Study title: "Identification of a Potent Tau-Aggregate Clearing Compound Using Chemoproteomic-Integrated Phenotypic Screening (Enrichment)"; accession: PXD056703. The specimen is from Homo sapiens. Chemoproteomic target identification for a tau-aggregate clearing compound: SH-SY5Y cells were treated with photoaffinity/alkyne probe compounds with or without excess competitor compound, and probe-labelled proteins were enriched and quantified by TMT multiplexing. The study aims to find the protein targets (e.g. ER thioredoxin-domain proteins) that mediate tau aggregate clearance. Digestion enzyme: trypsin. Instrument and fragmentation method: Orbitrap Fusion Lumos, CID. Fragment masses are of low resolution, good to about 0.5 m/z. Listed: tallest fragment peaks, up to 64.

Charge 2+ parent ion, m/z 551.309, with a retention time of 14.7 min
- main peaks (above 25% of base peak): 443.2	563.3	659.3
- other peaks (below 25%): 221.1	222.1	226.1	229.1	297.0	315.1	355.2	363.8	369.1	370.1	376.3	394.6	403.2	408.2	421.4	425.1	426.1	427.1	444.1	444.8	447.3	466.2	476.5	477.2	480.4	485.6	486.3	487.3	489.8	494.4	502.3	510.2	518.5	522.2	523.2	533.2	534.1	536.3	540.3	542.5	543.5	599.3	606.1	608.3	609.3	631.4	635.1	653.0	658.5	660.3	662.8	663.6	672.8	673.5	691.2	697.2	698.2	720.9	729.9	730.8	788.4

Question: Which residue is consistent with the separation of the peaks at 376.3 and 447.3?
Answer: Measured gap 71.0 versus residue mass 71.0: a match to alanine (A).

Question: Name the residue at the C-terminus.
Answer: Lysine, i.e. K.

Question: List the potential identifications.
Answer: AAATQPDAK[TMT6plex]
ID confidence: 0.99
Lower-ranked matches: nothing close

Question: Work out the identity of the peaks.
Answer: y1 376.3; y2 447.3; y4 659.3; y6^2 444.8; b4 315.1; b5 443.2; b6 540.3; b4-18 297.0; b5-18 425.1; b6-18 522.2; precursor-18^2 542.5; b5 M+1 444.1; y4 M+1 660.3

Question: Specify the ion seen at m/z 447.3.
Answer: The ion y2 accounts for m/z 447.3: the last 2 residues (AK), charge 1+.

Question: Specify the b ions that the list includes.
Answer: b4, b5 and b6.

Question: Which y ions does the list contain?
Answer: y1, y2, y4 and y6.